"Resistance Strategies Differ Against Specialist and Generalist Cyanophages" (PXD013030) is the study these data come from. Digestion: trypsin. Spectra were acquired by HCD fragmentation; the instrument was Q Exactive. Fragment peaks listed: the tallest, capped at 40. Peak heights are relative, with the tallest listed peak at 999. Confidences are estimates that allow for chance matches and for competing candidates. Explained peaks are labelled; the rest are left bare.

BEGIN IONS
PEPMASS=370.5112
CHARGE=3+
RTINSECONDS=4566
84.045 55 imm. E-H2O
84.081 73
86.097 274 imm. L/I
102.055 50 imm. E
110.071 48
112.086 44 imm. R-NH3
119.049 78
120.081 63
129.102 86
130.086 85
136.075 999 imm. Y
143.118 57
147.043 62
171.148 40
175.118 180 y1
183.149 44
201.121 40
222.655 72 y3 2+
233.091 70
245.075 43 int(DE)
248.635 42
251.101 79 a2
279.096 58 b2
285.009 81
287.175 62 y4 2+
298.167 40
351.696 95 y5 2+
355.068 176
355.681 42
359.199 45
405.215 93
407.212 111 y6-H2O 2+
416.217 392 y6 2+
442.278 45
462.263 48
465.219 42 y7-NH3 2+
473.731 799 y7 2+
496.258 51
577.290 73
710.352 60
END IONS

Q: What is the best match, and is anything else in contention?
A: YDEEELRR
How sure: 99%
Runners-up: none in contention